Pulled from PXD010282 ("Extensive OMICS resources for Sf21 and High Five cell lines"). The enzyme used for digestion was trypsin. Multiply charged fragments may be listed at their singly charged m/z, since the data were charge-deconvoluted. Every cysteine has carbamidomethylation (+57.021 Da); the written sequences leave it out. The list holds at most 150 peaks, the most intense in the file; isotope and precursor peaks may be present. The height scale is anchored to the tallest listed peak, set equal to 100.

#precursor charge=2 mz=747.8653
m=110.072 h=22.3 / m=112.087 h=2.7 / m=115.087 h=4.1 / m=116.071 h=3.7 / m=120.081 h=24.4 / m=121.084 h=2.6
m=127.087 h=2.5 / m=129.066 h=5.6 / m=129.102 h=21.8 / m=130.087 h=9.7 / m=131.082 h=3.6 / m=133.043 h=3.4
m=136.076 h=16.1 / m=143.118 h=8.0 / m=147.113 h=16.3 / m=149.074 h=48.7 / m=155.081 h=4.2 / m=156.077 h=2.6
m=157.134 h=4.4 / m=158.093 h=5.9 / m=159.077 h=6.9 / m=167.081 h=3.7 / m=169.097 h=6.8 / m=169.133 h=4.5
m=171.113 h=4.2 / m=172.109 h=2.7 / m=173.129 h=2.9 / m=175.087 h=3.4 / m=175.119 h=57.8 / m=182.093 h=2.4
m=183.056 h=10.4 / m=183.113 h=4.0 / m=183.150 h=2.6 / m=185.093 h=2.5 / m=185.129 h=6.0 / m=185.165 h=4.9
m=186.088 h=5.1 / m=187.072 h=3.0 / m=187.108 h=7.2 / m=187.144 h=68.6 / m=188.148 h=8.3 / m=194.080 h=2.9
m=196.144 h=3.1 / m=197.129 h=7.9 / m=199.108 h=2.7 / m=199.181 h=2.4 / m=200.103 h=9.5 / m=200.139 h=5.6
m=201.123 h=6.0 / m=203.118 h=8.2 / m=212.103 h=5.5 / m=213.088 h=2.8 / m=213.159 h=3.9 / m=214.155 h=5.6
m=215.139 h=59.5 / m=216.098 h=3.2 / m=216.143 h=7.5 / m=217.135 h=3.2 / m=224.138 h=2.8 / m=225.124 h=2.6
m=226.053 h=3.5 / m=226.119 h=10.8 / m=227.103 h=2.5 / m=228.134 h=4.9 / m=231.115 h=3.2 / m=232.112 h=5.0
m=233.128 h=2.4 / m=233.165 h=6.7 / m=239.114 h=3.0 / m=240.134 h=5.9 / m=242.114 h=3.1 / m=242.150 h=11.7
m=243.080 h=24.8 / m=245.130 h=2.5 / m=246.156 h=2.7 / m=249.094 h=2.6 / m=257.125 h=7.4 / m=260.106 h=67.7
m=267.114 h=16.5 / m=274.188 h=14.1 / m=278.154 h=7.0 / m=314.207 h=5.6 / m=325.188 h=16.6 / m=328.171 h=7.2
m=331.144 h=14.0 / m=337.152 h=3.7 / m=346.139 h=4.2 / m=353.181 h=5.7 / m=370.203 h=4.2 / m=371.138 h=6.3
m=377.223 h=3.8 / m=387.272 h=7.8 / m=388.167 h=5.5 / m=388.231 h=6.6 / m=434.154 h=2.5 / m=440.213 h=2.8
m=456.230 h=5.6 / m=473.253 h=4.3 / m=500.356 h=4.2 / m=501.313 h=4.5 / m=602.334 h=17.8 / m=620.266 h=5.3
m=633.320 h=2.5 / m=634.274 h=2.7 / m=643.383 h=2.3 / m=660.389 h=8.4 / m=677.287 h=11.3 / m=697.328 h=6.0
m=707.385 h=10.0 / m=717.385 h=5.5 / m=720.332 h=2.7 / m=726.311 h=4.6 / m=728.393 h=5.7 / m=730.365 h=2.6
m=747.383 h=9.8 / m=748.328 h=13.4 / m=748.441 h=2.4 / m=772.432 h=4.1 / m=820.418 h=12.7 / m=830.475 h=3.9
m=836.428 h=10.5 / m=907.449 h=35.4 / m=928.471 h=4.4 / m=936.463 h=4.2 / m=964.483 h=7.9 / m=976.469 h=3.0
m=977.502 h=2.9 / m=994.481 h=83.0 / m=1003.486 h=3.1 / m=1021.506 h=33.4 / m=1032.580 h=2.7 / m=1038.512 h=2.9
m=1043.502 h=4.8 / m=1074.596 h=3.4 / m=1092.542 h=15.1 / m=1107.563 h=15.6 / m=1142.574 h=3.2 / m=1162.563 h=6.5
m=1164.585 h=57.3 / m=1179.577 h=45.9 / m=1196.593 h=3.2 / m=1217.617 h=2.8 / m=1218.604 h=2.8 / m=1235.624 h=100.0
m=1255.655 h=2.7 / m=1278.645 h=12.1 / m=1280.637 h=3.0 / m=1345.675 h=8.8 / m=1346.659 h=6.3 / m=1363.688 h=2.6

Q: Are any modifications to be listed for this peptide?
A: No modifications to list.

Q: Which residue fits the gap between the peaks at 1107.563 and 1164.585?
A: Gap of 57.022 observed, consistent with residue mass 57.021 for glycine (G).

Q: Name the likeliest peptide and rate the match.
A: MQAGLSSCCLLVR, confident

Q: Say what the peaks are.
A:
| m/z | ion |
|---|---|
| 112.087 | imm(R-NH3) |
| 133.043 | imm(C(cam)) |
| 158.093 | y1-NH3 |
| 175.119 | y1 |
| 232.112 | a2 |
| 242.150 | int AGL |
| 243.080 | b2-NH3 |
| 257.125 | int QAG |
| 260.106 | b2 |
| 274.188 | y2 |
| 331.144 | b3 |
| 371.138 | b4-NH3 |
| 387.272 | y3 |
| 388.167 | b4 |
| 434.154 | int CCL |
| 500.356 | y4 |
| 660.389 | y5 |
| 820.418 | y6 |
| 907.449 | y7 |
| 976.469 | y8-H2O |
| 994.481 | y8 |
| 1107.563 | y9 |
| 1164.585 | y10 |
| 1217.617 | y11-H2O |
| 1218.604 | y11-NH3 |
| 1235.624 | y11 |
| 1345.675 | y12-H2O |
| 1346.659 | y12-NH3 |
| 1363.688 | y12 |

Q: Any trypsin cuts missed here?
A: It has none.

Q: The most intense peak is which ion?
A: m/z 1235.624: y11, the last 11 residues (AGLSSCCLLVR), charge 1+.

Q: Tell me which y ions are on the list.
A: y1, y2, y3, y4, y5, y6, y7, y8, y9, y10, y11 and y12.